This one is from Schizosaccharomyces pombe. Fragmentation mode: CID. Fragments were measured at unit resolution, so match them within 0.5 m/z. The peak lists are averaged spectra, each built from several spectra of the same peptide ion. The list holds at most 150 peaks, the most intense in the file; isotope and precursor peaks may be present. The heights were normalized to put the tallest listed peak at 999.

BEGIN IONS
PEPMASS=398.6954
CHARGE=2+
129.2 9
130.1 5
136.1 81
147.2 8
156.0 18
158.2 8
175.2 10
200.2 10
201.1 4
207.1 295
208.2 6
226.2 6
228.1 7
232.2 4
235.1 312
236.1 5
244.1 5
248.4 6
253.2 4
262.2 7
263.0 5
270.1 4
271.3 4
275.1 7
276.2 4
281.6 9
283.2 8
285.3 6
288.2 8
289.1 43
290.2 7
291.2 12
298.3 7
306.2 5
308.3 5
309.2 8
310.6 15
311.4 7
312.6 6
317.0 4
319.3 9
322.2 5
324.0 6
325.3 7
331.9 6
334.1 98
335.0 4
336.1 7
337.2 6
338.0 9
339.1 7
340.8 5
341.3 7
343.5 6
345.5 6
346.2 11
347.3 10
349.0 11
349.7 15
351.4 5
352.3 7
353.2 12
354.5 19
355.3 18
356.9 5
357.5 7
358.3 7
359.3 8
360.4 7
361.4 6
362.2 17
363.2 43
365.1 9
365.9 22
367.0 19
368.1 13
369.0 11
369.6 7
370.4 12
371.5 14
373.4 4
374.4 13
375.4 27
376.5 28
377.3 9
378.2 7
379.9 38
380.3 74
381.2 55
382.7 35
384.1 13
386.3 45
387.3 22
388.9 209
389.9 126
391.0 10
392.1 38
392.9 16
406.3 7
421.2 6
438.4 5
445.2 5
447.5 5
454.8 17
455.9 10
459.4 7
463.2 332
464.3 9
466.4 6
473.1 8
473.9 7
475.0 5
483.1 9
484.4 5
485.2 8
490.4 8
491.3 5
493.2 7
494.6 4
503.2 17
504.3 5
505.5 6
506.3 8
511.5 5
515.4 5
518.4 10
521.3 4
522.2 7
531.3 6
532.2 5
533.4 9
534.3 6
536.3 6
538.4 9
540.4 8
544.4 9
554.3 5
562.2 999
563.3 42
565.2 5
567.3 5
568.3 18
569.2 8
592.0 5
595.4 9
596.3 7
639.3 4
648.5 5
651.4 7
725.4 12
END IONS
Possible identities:
  AYVGDGSK | 99%
Modified residues: none; Matched intensity: 53%; Cleavages seen: 2 of 7; From protein: Serine hydroxymethyltransferase, mitochondrial (shm2, Q10104); Organism: Schizosaccharomyces pombe; Residues the ladder does not order: A1-Y2, G4-K8
Peaks accounted for: 562.2 y6; 463.2 y5; 235.1 b2; 207.1 a2; 334.1 b3; 136.1 imm. Y; 464.3 y5 13C